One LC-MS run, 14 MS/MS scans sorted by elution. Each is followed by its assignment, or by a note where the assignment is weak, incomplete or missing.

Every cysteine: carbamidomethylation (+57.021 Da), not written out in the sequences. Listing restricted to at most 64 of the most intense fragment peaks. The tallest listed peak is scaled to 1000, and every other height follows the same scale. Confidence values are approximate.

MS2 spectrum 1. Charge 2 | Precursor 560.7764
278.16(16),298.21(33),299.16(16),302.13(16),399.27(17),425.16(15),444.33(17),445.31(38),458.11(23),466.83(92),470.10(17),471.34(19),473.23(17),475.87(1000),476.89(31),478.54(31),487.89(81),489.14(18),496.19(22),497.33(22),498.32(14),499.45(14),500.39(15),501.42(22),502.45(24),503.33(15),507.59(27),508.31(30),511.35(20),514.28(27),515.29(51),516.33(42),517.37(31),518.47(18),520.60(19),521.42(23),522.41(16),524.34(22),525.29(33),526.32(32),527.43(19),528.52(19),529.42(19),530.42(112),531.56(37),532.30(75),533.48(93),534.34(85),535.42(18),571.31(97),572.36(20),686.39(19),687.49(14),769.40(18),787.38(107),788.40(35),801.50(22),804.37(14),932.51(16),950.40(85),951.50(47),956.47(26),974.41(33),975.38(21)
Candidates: {"(+42.01)-KYTDHGVMK": "90%"}
Formula: C49H77N13O15S | Share of listed intensity explained: 56% | Bonds covered: 4 of 8 | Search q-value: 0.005 | Protein match: RNA helicase (TCDM_04204, V5B1V6) | Protein positions: 400-408 | Stretches of unproven order: T3-D4, H5-M8
Ion assignments:
y(8)^2 475.87
y(7) 787.38
y(5) 571.31
y(8)-18^2 466.83
y(8) 950.40
b(8)^2 487.89
b(4)-18 532.30
y(8) isotope 951.50
y(7) isotope 788.40
b(8) 974.41
b(8)-18 956.47
b(8) isotope 975.38
y(5) isotope 572.36

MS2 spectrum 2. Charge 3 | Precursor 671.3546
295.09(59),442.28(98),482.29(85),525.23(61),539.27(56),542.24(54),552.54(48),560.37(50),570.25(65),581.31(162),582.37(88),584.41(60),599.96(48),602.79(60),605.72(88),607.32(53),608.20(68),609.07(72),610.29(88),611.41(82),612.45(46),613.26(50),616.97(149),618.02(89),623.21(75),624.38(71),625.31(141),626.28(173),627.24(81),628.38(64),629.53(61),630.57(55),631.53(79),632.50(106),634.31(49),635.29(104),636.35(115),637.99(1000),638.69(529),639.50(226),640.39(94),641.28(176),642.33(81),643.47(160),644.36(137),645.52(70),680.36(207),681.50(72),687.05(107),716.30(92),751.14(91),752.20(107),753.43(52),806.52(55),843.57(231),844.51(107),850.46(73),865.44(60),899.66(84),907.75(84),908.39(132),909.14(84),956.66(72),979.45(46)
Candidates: {"VPEGQKPHCQ(+0.98)GIVVVHAR": "80%", "VPEGQ(+0.98)KPHCQGIVVVHAR": "15%"}
The site of the modification is ambiguous.
Protein match: RNA helicase (TCDM_04204, V5B1V6) | Protein positions: 102-119
Ion assignments, taking the likeliest candidate:
y(11)^2 or y(17)^3 638.69
y(6) 680.36
y(5) 581.31
y(16)^2 908.39
b(13)^2 716.30
b(11)^2 610.29
y(4) 482.29
y(8) 850.46
y(6) isotope 681.50
y(10)^2 570.25
y(9) 979.45

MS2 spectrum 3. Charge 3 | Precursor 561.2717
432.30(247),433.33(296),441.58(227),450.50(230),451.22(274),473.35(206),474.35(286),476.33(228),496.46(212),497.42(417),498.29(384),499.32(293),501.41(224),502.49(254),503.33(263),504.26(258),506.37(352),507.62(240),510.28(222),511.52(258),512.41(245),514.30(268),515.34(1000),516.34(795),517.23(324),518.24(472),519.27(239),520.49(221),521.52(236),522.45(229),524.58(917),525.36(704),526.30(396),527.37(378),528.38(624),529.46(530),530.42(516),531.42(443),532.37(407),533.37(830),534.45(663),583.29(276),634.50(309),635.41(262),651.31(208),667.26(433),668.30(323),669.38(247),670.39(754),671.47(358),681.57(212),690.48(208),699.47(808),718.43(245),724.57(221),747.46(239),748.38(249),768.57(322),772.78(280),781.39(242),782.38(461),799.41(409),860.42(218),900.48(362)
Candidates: {"HM(+15.99)PTGT(+27.99)LTESWLHK": "35%", "HM(+15.99)PT(+27.99)GTLTESWLHK": "30%", "(+27.99)-HM(+15.99)PTGTLTESWLHK": "20%", "something else": "15%"}
The site of the modification is ambiguous.
Protein match: Uncharacterized protein (TCDM_06825, V5BFQ6) | Protein positions: 466-479
Ion assignments, taking the likeliest candidate:
y(12)^2 699.47
y(5) 670.39
b(7) 782.38
y(6) 799.41
y(7) 900.48
y(5) isotope 671.47
b(13)^2 768.57
y(4) 583.29
y(6)-18 781.39
y(8)^2 507.62
b(6)-18 or y(11)^2 651.31

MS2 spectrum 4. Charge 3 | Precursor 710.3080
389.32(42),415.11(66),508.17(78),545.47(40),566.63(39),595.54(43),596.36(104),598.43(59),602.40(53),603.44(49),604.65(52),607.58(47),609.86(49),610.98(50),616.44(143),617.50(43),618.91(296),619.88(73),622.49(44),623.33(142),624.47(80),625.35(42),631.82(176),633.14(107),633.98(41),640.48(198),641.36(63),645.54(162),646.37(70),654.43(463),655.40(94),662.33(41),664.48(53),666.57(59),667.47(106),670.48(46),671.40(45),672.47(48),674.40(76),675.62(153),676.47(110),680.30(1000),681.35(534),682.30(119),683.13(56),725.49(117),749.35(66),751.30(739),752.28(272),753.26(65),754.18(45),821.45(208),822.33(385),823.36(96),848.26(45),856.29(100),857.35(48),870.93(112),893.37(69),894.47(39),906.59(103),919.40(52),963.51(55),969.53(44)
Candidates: {"FGLAVGGHNGN(-17.03)GGDAAAGDDSMR": "50%", "FGLAVGGHN(-17.03)GNGGDAAAGDDSMR": "20%", "something else": "30%"}
The site of the modification is ambiguous.
Ion assignments, taking the likeliest candidate:
y(6) 680.30
y(7) 751.30
y(6) isotope 681.35
b(15)^2 654.43
y(8) 822.33
b(14)^2 618.91
y(7) isotope 752.28
y(18)^2 821.45
b(15)-18^2 645.54
y(5) 623.33
b(17)^2 725.49
y(19)^2 870.93
y(20)^2 906.59
y(8) isotope 823.36
y(4) 508.17
b(7) 602.40
b(4) 389.32

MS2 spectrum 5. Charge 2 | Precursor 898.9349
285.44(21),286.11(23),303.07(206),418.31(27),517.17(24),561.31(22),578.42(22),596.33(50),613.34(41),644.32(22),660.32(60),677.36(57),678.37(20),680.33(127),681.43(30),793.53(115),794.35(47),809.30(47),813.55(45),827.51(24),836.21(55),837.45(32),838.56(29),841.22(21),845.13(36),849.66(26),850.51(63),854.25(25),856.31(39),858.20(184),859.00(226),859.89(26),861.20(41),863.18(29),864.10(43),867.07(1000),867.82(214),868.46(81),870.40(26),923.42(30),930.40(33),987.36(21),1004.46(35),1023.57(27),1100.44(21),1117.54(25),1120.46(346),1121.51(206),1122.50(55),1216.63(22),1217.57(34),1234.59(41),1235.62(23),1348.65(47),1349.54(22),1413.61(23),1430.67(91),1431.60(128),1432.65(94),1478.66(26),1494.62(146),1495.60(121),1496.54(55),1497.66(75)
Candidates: {"(+26.02)-KFM(+15.99)NNPTEIYVDQR": "90%"}
Share of listed intensity explained: 39% | Bonds covered: 9 of 13 | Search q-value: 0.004 | Protein match: RNA helicase (TCDM_04204, V5B1V6) | Protein positions: 237-250 | Stretches of unproven order: K1-M3, T7-E8, Q13-R14
Ion assignments:
y(9) 1120.46
y(9) isotope 1121.51
y(2) 303.07
b(7)-17 858.20
b(12) 1494.62
y(5) 680.33
y(6) 793.53
b(5)-17 660.32
b(5) 677.36
y(6) isotope 794.35
y(11) 1348.65
y(10) 1234.59
b(8) 1004.46
y(10)-17 1217.57
y(5) isotope 681.43
y(8) 1023.57
y(3) 418.31
y(12)-17 1478.66
b(9) 1117.54
y(4) 517.17
y(2)-17 286.11
y(10) isotope 1235.62
y(11) isotope 1349.54
y(10)-18 1216.63
b(9)-17 1100.44
b(8)-17 987.36
b(5) isotope 678.37

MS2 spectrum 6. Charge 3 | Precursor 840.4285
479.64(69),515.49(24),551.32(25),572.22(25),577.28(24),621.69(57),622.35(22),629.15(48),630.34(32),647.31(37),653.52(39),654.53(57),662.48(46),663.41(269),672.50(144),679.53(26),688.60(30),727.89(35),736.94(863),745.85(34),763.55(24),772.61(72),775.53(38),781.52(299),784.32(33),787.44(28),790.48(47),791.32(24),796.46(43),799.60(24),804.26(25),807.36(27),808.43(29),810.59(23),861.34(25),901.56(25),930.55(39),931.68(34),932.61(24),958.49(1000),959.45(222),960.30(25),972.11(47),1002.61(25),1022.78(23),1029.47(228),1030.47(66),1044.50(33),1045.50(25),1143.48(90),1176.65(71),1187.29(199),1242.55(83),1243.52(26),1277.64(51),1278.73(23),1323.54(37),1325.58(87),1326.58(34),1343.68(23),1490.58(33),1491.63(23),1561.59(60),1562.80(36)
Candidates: {"(+27.99)-VETGTMKPGDVVTFAPANVTTEVK": "40%", "VETGT(+27.99)MKPGDVVTFAPANVTTEVK": "25%", "VET(+27.99)GTMKPGDVVTFAPANVTTEVK": "20%", "something else": "15%"}
The site of the modification is ambiguous.
Protein match: Elongation factor 1-alpha (Ef-1-alpha) (TCDM_04654, V5DGZ5) | Protein positions: 255-278
Ion assignments, taking the likeliest candidate:
y(9) 958.49
b(14)-18^2 736.94
b(15)^2 781.52
b(13)-18^2 663.41
y(10) 1029.47
y(9) isotope 959.45
b(23)^2 1187.29
b(13)^2 672.50
b(11) 1143.48
b(13)-18 1325.58
b(12) 1242.55
y(11) 1176.65
y(10) isotope 1030.47
y(12) 1277.64
y(7) 790.48
b(19)^2 972.11
b(6) 647.31
b(14)^2 745.85
b(14) 1490.58
b(12) isotope 1243.52
b(11)^2 572.22
y(8) 861.34
y(19)^2 1002.61
y(7) isotope 791.32
y(5) 577.28
y(12) isotope 1278.73
b(13) 1343.68
b(14) isotope 1491.63

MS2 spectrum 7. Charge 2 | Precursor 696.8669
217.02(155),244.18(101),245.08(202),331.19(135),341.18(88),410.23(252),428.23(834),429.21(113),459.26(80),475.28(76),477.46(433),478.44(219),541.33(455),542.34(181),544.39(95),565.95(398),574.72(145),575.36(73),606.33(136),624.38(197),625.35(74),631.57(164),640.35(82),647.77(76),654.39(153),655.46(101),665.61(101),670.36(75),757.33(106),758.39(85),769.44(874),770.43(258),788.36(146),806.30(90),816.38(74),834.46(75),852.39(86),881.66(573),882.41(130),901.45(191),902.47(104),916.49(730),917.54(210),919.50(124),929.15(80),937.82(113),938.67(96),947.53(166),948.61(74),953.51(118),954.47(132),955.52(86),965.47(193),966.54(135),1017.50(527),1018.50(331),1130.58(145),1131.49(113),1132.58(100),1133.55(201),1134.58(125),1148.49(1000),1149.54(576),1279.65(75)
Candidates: {"IMMTFS(+27.99)IIPSPK": "90%"}
Formula: C64H105N13O17S2 | Share of listed intensity explained: 64% | Bonds covered: 10 of 11 | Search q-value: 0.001 | Stretches of unproven order: P11-K12
Ion assignments:
y(10) 1148.49
y(7) 769.44
y(4) 428.23
y(8) 916.49
y(9) 1017.50
y(5) 541.33
y(10)-18^2 565.95
y(9) isotope 1018.50
y(7) isotope 770.43
y(4)-18 410.23
y(8) isotope 917.54
b(2) 245.08
b(5) 624.38
b(8) 965.47
y(5) isotope 542.34
b(8)-18 947.53
a(2) 217.02
y(6) 654.39
y(10)-18 1130.58
y(10)^2 574.72
b(5)-18 606.33
b(8) isotope 966.54
y(3) 331.19
y(4) isotope 429.21
y(2) 244.18
b(7) 852.39
y(11)^2 640.35
b(4)-18 or y(8)^2 459.26
b(7)-18 834.46
y(11) 1279.65
b(5) isotope 625.35
b(8)-18 isotope 948.61

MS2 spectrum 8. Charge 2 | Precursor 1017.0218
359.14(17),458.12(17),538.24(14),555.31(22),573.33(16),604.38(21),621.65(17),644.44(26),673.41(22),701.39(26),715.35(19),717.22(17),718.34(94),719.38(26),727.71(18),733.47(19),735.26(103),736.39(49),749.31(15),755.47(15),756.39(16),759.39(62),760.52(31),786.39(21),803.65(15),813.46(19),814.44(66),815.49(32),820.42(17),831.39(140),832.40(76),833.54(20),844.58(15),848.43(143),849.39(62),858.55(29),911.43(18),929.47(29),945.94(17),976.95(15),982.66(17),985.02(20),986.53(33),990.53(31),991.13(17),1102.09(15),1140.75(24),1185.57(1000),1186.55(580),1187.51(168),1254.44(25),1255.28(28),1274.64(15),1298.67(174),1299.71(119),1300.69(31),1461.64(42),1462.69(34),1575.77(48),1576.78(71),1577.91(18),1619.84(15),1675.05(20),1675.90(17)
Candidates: {"NLMVNYIPT(+27.99)TVDEVQLR": "45%", "NLMVNYIPTT(+27.99)VDEVQLR": "45%"}
The site of the modification is ambiguous.
Ion assignments, taking the likeliest candidate:
y(10) 1185.57
y(10) isotope 1186.55
y(11) 1298.67
b(7) 848.43
b(7)-17 831.39
y(11) isotope 1299.71
b(6) 735.26
b(6)-17 718.34
b(7)-17 isotope 832.40
b(7) isotope 849.39
y(6) 759.39
b(6) isotope 736.39
y(13) 1575.77
y(12) 1461.64
y(12) isotope 1462.69
y(6) isotope 760.52
y(7) 858.55
y(5) 644.44
b(6)-17 isotope 719.38
b(5)-17 555.31
b(11) 1274.64

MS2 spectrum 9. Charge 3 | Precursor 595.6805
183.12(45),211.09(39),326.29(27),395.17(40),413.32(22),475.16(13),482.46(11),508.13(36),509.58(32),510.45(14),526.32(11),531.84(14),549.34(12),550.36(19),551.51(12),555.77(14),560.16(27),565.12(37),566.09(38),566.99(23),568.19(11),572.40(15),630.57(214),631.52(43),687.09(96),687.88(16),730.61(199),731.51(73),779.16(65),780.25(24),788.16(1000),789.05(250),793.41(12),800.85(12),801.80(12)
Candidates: {"(+26.02)-ALDSLIQTAFRPVVTK": "35%", "something else": "65%"}
Ion assignments:
y(14)^2 788.16
y(11)^2 630.57
y(13)^2 730.61
y(12)^2 687.09
y(14)-18^2 779.16
a(2) 183.12
b(4)-18 395.17
b(2) 211.09
y(10)-18^2 565.12
b(3) 326.29
b(4) 413.32

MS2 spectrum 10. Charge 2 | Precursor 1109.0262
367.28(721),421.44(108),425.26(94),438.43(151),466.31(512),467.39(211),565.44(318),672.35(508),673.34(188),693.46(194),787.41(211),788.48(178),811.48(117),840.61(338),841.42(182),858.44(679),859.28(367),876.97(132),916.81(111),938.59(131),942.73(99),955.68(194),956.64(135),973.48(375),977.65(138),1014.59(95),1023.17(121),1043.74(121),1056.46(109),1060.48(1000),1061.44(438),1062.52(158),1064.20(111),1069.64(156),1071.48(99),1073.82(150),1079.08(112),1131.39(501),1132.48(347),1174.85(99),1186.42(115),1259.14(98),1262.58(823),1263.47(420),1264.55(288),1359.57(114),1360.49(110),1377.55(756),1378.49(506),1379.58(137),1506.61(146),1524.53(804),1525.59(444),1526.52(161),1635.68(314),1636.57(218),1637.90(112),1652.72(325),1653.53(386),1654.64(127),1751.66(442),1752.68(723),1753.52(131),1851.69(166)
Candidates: {"(+26.02)-INLVVQFDMASDADSCLHR": "80%", "something else": "20%"}
Ion assignments:
y(9) 1060.48
y(11) 1262.58
y(13) 1524.53
y(12) 1377.55
b(3) 367.28
y(7) 858.44
b(4) 466.31
y(5) 672.35
y(12) isotope 1378.49
y(10) 1131.39
y(13) isotope 1525.59
y(15) 1751.66
y(9) isotope 1061.44
y(11) isotope 1263.47
y(14) isotope 1653.53
y(8) 973.48
y(7) isotope 859.28
y(10) isotope 1132.48
b(7) 840.61
y(14) 1652.72
b(5) 565.44
y(14)-17 1635.68
y(14)-17 isotope 1636.57
b(4) isotope 467.39
y(6) 787.41
b(6) 693.46
b(8) 955.68
y(5) isotope 673.34
b(9)-17 1069.64
a(4) 438.43
y(13)-18 1506.61
b(8) isotope 956.64
b(8)-17 938.59
y(12)-18 or b(12) 1359.57
y(3) 425.26

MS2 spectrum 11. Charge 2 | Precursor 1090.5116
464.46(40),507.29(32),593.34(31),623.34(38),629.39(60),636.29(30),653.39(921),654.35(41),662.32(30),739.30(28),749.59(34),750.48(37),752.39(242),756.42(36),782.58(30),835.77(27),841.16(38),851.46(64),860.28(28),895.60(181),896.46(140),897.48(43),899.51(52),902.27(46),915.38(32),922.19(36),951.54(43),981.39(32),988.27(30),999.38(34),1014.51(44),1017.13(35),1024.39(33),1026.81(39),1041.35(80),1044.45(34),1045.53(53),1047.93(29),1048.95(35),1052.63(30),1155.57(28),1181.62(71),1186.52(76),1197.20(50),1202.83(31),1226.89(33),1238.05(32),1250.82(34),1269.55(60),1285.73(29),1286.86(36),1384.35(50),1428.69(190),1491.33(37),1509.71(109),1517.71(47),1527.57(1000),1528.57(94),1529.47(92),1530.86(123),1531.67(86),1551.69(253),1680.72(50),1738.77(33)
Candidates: {"(+42.01)-DAISAEPDSASDQVVPSFFR": "40%", "something else": "60%"}
Ion assignments:
b(15) 1527.57
y(5) 653.39
y(14) 1551.69
y(6) 752.39
b(14) 1428.69
b(15)-18 1509.71
b(15) isotope 1528.57
y(10) 1181.62
y(7) 851.46
b(6) 629.39
y(15) 1680.72
y(5) isotope 654.35
b(10) 999.38
b(10)-18 981.39
y(5)-17 636.29

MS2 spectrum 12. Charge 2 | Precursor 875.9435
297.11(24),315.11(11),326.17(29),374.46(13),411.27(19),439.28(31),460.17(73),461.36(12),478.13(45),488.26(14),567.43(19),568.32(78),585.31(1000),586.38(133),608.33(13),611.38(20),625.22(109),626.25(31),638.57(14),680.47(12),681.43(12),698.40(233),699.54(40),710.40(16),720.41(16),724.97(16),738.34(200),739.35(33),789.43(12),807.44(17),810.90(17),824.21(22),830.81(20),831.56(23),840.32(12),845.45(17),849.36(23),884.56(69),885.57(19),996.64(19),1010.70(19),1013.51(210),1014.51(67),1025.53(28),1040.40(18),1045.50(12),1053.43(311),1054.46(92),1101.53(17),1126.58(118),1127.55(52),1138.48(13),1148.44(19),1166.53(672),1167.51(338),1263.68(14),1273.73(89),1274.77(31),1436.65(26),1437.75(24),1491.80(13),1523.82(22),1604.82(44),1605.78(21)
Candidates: {"(+26.02)-NSSYFIEWIPNNIK": "90%"}
Share of listed intensity explained: 89% | Bonds covered: 10 of 13 | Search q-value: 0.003 | Stretches of unproven order: N1-S2, N11-I13
Ion assignments:
y(5) 585.31
b(9) 1166.53
b(9) isotope 1167.51
b(8) 1053.43
y(6) 698.40
y(8) 1013.51
b(6) 738.34
y(5) isotope 586.38
y(9) 1126.58
b(5) 625.22
b(8) isotope 1054.46
y(10) 1273.73
y(5)-17 568.32
b(4)-18 460.17
y(7) 884.56
y(8) isotope 1014.51
y(9) isotope 1127.55
b(4) 478.13
b(13) 1604.82
y(6) isotope 699.54
b(6) isotope 739.35
b(5) isotope 626.25
y(10) isotope 1274.77
a(8) 1025.53
y(11) 1436.65
y(11) isotope 1437.75
b(3)-18 297.11
b(7)-18 849.36
y(12) 1523.82
b(13) isotope 1605.78
y(7) isotope 885.57
y(4) 488.26
b(4)-18 isotope 461.36
b(3) 315.11

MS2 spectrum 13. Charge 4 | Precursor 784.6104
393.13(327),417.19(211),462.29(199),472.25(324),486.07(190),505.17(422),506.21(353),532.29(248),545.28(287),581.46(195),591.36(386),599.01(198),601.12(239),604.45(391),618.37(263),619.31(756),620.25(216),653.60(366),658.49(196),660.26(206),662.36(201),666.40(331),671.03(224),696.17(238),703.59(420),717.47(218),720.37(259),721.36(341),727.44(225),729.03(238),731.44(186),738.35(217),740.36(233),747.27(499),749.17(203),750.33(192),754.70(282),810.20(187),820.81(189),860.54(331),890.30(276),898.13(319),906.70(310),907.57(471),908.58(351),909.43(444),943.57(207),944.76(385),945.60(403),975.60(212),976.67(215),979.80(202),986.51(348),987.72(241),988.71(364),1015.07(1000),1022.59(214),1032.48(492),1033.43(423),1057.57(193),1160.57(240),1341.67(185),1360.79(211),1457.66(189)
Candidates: {"(+42.01)-FWEVISDEHGVDPTGTYQGDSDLQLER": "85%", "something else": "15%"}
Formula: C137H199N35O50 | Share of listed intensity explained: 24% | Bonds covered: 13 of 26 | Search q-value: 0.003 | Stretches of unproven order: F1-E3, S6-V11, P13-T16, S21-D22, L25-R27
Ion assignments:
y(9) 1032.48
b(3) 505.17
b(4) 604.45
b(17)^2 988.71
y(7) 860.54
y(16)^2 898.13
b(16)^2 906.70
y(4) 545.28
y(10) 1160.57
b(12)^2 729.03
b(5) 717.47
y(8) 975.60
y(3) 417.19
y(11)^2 or b(11)-18^2 662.36
y(5) 658.49
b(11) 1341.67

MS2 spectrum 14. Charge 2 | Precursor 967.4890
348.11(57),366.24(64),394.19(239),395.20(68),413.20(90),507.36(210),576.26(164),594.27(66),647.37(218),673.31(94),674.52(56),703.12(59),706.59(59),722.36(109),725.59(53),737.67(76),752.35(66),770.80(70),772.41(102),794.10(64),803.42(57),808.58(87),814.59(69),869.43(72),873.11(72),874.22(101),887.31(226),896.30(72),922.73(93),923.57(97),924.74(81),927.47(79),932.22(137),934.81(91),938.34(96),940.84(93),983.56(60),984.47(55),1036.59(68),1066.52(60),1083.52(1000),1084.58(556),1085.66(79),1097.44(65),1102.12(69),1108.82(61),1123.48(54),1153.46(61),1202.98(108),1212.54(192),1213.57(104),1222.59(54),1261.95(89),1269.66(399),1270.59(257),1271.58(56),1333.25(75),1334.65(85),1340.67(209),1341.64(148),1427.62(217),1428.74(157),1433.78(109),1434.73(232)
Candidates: {"(+27.99)-AFFLSAGEPVDVFIHEK": "75%", "something else": "25%"}
Ion assignments:
y(9) 1083.52
y(9) isotope 1084.58
y(11) 1269.66
y(11) isotope 1270.59
b(3) 394.19
y(7) 887.31
b(6)-18 647.37
y(13) 1427.62
b(4) 507.36
y(12) 1340.67
y(10) 1212.54
b(5)-18 576.26
y(13) isotope 1428.74
y(12) isotope 1341.64
b(7) 722.36
y(10) isotope 1213.57
y(6) 772.41
y(5) 673.31
y(3) 413.20
y(7)-18 869.43
y(14)^2 770.80
b(5) 594.27
a(3) 366.24
y(9)-17 1066.52

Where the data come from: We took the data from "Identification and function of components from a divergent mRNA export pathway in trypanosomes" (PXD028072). The sample was taken from Trypanosoma cruzi Dm28c. Affinity-purified proteins were run into 4–12% NuPAGE gel, silver-stained, excised and digested in-gel with trypsin; peptides were analysed by nano LC-MS/MS on C18 with an Orbitrap (data-dependent CID). Recorded for this sample: strain: Dm28c; treatment: pull-down bait TcSub2. Proteolytic enzyme: trypsin. Note that the instrument was LTQ Orbitrap XL ETD. Fragments were measured at unit resolution, so match them within 0.5 m/z.